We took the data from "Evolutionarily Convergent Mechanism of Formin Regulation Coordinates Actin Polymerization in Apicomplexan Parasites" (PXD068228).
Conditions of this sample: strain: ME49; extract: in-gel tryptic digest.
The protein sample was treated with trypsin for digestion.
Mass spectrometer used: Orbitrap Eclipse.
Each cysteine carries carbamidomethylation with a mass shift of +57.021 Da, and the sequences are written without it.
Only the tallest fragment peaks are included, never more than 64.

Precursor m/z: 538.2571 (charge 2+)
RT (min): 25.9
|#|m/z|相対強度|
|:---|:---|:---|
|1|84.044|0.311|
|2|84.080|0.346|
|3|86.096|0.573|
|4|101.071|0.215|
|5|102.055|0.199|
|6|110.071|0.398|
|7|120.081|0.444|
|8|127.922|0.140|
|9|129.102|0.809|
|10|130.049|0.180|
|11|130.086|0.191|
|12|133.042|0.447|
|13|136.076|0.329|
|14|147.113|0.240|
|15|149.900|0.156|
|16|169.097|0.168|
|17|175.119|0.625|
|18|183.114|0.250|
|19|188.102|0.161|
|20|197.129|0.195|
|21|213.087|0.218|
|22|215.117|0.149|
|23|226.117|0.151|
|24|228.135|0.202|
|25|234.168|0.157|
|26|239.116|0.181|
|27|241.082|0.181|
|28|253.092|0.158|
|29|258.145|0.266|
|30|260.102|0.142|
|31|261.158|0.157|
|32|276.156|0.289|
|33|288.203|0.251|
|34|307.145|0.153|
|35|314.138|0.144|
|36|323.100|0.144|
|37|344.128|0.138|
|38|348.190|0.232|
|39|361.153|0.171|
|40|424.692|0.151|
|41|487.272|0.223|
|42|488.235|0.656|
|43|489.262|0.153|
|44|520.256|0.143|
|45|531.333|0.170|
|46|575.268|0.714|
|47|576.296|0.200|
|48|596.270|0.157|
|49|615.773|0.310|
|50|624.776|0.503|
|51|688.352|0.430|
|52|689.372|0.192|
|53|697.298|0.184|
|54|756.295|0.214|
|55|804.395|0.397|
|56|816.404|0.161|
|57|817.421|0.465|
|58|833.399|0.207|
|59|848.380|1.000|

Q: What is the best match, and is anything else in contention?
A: AGVCLSPDEK
Est. probability: 99%

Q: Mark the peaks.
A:
Imm-E-H2O 84.044
Imm-K-NH3 84.080
Imm-L/I 86.096
a2 101.071
Imm-E 102.055
y1-H2O 129.102
y1-NH3 130.086
Imm-C(cam) 133.042
y1 147.113
b3 228.135
y2-H2O 258.145
y2 276.156
int. CLS 361.153
y7(2+) 424.692
y4 488.235
y5 575.268
y6 688.352
y7 848.380

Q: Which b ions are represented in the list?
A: b3.